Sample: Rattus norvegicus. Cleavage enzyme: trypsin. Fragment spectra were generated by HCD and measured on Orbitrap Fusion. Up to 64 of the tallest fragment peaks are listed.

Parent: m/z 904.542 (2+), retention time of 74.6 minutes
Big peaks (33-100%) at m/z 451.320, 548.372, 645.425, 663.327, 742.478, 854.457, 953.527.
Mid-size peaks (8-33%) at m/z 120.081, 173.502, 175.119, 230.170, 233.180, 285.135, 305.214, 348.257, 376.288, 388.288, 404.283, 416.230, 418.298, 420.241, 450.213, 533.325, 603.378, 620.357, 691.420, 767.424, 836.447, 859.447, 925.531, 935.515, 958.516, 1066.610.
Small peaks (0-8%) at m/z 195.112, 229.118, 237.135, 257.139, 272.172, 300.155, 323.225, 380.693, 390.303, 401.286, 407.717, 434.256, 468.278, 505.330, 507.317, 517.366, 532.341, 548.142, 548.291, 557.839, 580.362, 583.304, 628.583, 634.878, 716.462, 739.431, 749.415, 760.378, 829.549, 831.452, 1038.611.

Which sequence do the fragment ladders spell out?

The precursor has m/z 904.542 and charge 2+, which gives a neutral mass of 1807.069 Da.

From the C-terminus, the y series, with water plus one proton (19.018) as its origin:
y1 451.320: +432.302 = K(+304.21)
y2 548.372: +97.052 = P
y3 645.425: +97.053 = P
y4 742.478: +97.053 = P
Whole peptide (MH+) minus the last y ion: 1065.60 = a stretch that the mass alone does not identify

b ladder (N-terminus first), start = proton (1.007):
b1 404.283: +403.276 = V with the terminal +304.21
b2 533.325: +129.042 = E
b3 620.357: +87.032 = S
b4 767.424: +147.067 = F
b5 854.457: +87.033 = S
b6 953.527: +99.070 = V
b7 1066.610: +113.083 = L/I

The matching sequence is (tmtpro)-VESFSVIPPPK(tmtpro), which has a calculated mass of 1807.074 Da. The mass differences alone cannot distinguish L from I.

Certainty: 0.99
Marked peaks: [(451.320, "y1"), (548.372, "y2"), (645.425, "y3"), (742.478, "y4"), (404.283, "b1"), (533.325, "b2"), (620.357, "b3"), (767.424, "b4"), (854.457, "b5"), (953.527, "b6"), (1066.610, "b7"), (749.415, "b4-H2O"), (836.447, "b5-H2O"), (935.515, "b6-H2O"), (376.288, "a1"), (505.330, "a2"), (739.431, "a4"), (925.531, "a6"), (1038.611, "a7"), (195.112, "internal PP"), (120.081, "imm. F"), (305.214, "whole tag")]